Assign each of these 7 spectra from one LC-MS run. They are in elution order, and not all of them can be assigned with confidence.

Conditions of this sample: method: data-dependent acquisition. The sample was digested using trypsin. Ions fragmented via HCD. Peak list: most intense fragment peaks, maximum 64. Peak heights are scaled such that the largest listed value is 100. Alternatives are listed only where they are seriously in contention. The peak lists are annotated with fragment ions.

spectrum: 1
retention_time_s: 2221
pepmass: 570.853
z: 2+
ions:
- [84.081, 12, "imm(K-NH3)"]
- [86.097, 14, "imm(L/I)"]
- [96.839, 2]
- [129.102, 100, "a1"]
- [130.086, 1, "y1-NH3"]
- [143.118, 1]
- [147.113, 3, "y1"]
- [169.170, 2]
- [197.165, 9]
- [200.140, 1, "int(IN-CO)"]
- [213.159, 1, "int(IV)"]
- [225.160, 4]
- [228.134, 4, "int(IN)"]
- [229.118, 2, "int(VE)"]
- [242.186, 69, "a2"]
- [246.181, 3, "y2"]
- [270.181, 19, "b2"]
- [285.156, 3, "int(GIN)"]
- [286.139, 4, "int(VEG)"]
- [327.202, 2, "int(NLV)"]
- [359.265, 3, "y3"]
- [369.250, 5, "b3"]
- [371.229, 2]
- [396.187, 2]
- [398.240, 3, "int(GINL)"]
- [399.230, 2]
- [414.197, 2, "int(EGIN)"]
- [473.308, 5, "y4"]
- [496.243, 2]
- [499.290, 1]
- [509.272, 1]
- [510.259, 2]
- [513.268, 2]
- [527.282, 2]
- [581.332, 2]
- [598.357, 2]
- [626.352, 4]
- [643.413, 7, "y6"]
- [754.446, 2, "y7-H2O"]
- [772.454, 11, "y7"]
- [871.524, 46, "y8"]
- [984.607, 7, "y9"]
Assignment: [Carbamyl]-IIVEGINLVK
Est. probability: 90%
Modifications: carbamylation on the N-terminus; Chemical formula: C52H93N13O15; Share of listed intensity explained: 89%; Neutral mass: 1139.691 Da

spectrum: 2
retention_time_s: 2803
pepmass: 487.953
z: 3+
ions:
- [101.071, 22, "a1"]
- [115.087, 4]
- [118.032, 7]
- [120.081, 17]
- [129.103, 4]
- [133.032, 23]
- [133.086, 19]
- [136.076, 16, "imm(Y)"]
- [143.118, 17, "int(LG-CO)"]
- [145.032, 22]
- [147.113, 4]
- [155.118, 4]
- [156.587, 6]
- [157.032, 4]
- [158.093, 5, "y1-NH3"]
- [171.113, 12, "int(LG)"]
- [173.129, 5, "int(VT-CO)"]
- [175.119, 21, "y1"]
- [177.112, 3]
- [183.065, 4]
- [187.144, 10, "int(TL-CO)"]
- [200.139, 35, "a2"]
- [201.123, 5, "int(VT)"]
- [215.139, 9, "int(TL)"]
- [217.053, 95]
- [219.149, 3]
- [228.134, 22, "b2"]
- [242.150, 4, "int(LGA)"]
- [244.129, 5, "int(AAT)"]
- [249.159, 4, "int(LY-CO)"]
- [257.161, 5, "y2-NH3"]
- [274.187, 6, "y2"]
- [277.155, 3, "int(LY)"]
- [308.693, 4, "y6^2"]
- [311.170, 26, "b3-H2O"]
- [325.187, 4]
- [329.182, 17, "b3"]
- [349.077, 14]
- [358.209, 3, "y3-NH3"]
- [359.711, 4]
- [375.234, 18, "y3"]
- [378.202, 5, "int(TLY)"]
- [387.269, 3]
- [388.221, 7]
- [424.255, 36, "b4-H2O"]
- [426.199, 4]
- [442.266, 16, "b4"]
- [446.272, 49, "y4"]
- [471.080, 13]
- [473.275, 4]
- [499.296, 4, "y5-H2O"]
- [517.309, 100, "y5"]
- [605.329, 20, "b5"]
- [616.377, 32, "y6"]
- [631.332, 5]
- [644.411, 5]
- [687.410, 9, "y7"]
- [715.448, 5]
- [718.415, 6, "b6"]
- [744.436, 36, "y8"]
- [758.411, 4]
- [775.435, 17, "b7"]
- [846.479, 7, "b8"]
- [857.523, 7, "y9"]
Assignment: [Carbamidomethyl]-AVTLYLGAVAATVR
Est. probability: 70%
Neutral mass: 1460.837 Da

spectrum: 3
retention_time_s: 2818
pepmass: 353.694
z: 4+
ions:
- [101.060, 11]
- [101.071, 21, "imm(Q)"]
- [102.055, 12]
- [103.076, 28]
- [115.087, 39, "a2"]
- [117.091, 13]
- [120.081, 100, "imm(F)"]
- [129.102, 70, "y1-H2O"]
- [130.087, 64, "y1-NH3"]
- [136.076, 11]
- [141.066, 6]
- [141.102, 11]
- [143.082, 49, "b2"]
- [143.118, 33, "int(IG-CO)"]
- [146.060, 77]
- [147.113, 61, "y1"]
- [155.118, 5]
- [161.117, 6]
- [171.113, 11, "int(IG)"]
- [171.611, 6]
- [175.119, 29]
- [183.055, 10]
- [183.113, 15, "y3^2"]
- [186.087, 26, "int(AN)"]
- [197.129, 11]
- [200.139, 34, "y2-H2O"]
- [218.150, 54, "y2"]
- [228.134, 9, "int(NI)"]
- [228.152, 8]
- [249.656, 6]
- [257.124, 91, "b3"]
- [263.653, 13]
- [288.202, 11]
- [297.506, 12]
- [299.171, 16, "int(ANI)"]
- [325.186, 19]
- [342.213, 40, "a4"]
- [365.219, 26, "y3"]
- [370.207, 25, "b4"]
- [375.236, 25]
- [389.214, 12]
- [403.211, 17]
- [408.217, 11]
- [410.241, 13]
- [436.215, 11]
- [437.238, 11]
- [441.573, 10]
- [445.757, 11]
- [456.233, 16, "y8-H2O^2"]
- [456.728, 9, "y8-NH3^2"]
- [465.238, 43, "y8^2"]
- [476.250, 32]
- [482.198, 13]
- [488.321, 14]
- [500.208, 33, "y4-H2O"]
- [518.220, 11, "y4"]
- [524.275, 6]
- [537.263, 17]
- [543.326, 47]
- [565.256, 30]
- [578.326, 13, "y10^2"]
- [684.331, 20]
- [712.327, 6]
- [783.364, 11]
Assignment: AANIIGIQIEFAK, carrying an aluminium ion in place of three protons (+23.958 Da) at an undetermined site
Est. probability: 90%
Neutral mass: 1410.747 Da

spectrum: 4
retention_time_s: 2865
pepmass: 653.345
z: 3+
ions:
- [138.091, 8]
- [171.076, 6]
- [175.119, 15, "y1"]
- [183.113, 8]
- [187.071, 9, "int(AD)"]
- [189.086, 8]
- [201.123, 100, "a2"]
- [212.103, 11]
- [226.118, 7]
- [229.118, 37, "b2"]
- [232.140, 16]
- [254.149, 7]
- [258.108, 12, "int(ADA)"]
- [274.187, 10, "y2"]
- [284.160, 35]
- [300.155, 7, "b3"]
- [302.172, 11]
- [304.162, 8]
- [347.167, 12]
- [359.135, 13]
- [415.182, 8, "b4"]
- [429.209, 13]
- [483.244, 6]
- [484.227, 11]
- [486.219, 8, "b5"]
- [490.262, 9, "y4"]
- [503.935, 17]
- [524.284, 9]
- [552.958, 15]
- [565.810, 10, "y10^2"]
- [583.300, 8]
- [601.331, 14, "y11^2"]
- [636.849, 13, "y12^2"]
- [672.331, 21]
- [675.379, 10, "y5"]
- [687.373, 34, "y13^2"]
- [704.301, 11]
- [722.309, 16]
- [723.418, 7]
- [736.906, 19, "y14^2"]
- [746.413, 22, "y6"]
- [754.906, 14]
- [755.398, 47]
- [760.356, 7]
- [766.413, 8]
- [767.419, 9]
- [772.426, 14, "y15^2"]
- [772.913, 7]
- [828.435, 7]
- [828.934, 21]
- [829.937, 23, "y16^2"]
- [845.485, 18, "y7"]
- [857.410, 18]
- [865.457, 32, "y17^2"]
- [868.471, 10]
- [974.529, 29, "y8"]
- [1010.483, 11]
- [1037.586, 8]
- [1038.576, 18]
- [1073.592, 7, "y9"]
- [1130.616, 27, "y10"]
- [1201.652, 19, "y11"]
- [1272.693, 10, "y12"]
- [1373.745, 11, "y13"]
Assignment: DIADAVTAAGVEVAK[Carbamidomethyl]SEVR
Est. probability: 85%
Modifications: carbamidomethylation on K15; Chemical formula: C82H140N24O31; Share of listed intensity explained: 53%; Neutral mass: 1957.013 Da

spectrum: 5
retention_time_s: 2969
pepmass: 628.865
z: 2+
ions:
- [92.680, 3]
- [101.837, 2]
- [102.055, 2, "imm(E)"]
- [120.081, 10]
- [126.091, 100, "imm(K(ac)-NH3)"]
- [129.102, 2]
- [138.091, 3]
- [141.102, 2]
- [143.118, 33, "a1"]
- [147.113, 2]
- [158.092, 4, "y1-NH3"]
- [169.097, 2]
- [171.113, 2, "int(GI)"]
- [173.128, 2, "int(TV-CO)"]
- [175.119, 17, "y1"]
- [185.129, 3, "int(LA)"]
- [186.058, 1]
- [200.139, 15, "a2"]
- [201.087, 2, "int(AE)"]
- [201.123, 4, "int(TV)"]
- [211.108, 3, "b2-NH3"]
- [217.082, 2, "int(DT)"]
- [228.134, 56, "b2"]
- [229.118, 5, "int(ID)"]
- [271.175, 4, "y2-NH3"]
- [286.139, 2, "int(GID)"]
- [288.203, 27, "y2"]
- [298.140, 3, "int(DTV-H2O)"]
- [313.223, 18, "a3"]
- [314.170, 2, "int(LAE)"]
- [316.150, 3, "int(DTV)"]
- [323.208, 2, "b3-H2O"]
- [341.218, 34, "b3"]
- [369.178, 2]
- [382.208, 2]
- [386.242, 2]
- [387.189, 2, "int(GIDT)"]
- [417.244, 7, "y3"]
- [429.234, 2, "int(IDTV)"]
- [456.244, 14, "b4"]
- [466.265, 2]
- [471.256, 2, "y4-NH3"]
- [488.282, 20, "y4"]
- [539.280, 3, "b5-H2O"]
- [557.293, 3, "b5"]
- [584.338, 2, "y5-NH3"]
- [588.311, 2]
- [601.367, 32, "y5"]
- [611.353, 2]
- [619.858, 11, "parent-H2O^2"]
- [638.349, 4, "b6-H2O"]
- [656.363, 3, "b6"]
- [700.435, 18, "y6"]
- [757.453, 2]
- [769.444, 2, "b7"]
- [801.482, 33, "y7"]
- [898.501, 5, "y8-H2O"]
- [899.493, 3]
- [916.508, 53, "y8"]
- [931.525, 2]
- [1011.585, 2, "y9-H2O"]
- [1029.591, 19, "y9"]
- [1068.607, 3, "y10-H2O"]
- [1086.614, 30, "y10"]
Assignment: K[Acetyl]GIDTVLAELR
Est. probability: 85%
Modifications: acetylation on K1; Chemical formula: C55H97N15O18; Share of listed intensity explained: 93%; Neutral mass: 1255.715 Da

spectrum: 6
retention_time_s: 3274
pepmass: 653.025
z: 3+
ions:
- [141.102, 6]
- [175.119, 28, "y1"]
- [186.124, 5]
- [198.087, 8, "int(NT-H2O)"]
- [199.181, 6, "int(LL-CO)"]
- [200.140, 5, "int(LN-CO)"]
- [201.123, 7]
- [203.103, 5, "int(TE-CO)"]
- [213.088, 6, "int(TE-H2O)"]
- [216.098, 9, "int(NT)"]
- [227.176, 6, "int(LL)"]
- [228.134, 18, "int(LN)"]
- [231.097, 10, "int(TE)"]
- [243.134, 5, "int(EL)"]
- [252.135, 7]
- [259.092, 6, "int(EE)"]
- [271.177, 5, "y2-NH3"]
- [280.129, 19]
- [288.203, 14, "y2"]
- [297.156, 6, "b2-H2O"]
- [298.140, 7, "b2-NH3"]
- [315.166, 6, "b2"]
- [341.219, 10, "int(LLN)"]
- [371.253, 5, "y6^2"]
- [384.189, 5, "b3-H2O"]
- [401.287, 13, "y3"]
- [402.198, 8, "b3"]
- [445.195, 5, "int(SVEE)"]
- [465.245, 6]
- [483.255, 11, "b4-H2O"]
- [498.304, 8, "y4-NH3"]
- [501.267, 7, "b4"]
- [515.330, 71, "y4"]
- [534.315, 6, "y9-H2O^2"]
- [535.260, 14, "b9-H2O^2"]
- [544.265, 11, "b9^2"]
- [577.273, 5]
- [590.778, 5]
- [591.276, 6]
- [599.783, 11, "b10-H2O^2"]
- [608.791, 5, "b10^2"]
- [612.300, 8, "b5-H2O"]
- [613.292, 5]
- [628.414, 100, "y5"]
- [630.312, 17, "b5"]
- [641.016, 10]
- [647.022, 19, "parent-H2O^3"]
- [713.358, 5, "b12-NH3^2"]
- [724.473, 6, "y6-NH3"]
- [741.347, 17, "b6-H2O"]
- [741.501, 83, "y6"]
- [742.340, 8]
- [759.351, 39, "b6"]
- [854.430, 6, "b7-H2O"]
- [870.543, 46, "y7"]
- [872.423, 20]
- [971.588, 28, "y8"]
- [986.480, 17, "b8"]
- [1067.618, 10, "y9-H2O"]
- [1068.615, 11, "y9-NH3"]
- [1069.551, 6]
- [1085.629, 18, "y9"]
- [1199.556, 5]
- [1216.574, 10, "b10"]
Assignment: [Carbamidomethyl]-EKSVEELNTELLNLLR
Est. probability: 55%
Next best: EK[Carbamidomethyl]SVEELNTELLNLLR (10%); E[Carbamidomethyl]KSVEELNTELLNLLR (10%)
The site of the modification is ambiguous.
Neutral mass: 1956.053 Da

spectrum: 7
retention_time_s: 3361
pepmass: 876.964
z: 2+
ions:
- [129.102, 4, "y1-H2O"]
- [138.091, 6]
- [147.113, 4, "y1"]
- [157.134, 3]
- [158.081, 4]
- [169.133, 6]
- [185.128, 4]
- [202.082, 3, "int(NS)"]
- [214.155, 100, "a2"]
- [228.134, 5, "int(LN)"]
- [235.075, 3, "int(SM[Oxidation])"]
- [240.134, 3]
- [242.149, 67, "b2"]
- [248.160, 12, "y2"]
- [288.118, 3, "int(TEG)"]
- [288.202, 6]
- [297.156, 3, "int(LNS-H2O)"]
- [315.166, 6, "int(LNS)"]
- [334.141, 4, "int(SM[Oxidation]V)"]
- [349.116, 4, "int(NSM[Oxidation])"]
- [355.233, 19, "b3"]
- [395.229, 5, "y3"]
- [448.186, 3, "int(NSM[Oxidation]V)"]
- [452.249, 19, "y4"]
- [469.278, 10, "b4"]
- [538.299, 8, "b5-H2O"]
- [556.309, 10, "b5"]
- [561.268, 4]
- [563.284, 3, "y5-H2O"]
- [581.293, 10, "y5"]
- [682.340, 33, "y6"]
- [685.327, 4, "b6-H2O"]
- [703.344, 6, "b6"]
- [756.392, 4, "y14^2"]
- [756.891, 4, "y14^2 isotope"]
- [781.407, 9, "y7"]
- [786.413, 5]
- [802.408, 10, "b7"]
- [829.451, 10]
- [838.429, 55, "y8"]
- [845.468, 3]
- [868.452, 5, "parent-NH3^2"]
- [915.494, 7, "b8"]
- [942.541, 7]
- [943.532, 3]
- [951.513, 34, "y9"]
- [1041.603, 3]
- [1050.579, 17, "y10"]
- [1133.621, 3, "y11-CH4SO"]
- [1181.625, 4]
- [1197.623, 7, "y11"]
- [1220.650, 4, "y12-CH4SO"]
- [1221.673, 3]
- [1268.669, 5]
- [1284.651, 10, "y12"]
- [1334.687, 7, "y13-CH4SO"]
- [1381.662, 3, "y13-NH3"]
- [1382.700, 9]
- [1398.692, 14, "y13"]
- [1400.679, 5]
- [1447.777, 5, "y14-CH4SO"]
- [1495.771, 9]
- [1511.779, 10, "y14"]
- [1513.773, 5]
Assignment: [Carbamidomethyl]-ALLNSM[Oxidation]VIGVTEGFTK
Est. probability: 70%
Neutral mass: 1751.913 Da